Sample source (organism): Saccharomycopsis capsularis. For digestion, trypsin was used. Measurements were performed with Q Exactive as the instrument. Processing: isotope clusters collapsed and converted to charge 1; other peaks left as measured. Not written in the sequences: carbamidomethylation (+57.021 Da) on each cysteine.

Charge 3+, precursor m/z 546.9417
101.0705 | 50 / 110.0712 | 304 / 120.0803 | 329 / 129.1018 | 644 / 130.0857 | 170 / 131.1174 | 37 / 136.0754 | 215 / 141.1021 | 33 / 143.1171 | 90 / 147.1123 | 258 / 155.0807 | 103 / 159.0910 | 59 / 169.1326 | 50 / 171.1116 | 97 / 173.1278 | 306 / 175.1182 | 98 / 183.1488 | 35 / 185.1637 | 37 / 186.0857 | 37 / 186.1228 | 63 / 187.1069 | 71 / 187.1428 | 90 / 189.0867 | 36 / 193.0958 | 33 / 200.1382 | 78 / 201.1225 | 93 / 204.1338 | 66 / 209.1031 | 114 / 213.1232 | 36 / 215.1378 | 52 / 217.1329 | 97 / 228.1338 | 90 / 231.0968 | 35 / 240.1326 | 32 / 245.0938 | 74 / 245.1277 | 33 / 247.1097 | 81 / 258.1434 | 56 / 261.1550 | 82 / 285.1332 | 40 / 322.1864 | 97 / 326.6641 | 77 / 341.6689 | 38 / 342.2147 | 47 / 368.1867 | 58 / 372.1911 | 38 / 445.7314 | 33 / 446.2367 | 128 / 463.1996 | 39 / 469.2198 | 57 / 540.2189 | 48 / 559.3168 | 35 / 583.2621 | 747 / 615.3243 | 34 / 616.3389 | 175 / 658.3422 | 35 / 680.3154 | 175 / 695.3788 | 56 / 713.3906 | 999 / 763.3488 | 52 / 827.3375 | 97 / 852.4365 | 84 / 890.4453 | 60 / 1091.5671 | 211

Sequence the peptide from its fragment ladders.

Given a precursor m/z of 546.9417 and a charge of 3+, the neutral mass equals 1637.803 Da.

The y ions, taken from the C-terminus, build up from water plus a proton (19.018):
y1 147.1123: +128.0945 = K
y2 204.1338: +57.0215 = G
y3 261.1550: +57.0212 = G
y5 446.2367: +185.0817 = a gap that may be A + N, or G + Q (this step gives no order)
y6 559.3168: +113.0801 = L/I
y7 616.3389: +57.0221 = G
y8 713.3906: +97.0517 = P
The last y ion falls 925.42 short of MH+, which corresponds to unidentified residues

Reading from the N-terminal end, the b series starts at a proton (1.007):
b2 209.1031: +208.0958 = a gap that may be A + H (this step gives no order)
b3 322.1864: +113.0833 = L/I
b4 469.2198: +147.0334 = M(+15.99)
b5 583.2621: +114.0423 = N
b6 680.3154: +97.0533 = P

b 680.3154 plus y 713.3906 differs from the neutral mass plus two protons by 246.11 = a gap that may be M(+15.99) + V (this step gives no order)

What the steps support is [gap 208.0958]LM(+15.99)NP[gap 246.11]PGL[gap 185.0817]GGK; they leave the rest open. I and L are not distinguished.

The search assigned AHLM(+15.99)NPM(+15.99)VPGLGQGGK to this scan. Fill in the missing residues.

208.0958 = AH (calculated 208.096)
246.11 = M(+15.99)V (calculated 246.104)
185.0817 = GQ (calculated 185.080)
Peptide mass: 1637.802 Da (calculated).

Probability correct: 99%
Assigned peaks: 713.3906 (y8), 583.2621 (b5), 129.1018 (y1-18), 110.0712 (immonium H), 147.1123 (y1), 616.3389 (y7), 680.3154 (b6), 130.0857 (y1-17), 446.2367 (y5), 209.1031 (b2), 155.0807 (internal-PG), 171.1116 (internal-GL), 322.1864 (b3), 143.1171 (internal-GL-28), 228.1338 (internal-GLG), 261.1550 (y3), 247.1097 (internal-M(+15.99)V), 245.0938 (internal-PM(+15.99)), 187.1069 (y2-17), 204.1338 (y2), 186.1228 (y2-18), 469.2198 (b4), 763.3488 (b7-64), 101.0705 (immonium Q), 186.0857 (internal-GQ), 559.3168 (y6)